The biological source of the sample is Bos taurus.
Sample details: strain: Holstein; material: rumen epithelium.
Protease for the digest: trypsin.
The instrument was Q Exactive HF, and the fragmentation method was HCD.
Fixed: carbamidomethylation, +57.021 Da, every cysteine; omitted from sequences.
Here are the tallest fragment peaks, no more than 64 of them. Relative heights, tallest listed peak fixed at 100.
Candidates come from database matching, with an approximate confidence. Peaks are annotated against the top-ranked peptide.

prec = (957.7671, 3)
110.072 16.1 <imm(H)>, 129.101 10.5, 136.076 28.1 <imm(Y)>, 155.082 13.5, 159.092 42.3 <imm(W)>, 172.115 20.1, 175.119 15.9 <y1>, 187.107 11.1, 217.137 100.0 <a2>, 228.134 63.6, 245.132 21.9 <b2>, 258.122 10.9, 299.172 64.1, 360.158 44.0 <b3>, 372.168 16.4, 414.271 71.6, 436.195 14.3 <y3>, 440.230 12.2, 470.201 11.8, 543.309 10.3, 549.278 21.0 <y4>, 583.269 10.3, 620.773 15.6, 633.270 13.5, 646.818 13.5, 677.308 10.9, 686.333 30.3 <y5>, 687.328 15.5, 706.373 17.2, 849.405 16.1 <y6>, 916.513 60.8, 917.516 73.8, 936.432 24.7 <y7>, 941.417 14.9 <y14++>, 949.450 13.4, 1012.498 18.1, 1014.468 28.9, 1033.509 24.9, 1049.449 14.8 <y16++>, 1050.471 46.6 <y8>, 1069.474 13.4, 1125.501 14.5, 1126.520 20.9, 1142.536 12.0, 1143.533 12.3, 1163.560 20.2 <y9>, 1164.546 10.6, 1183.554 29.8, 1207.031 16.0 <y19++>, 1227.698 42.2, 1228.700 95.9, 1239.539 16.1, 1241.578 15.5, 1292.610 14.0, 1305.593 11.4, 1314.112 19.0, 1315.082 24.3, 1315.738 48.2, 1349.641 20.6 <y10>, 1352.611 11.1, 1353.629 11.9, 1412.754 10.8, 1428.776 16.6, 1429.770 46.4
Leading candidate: MIDVDSLTDKECDWLNSYHLTCR
Assignment confidence: confident, 99%
Modified residues: only the fixed ones
Share of listed intensity explained: 31%
Backbone bonds with an ion: 14 of 22
Protein: Xaa-Pro aminopeptidase 1 (XPNPEP1, Q1JPJ2)
Observed mass: 2870.279 Da
Probably co-isolated: INAWNSPTLPIYEPGLK, 2+, precursor 957.02. Ions: b2 at 228.134, b3 at 299.172, y4 at 414.271, y5 at 543.309, y6 at 706.373, y8 at 916.513, y11 at 1227.698, y13 at 1428.776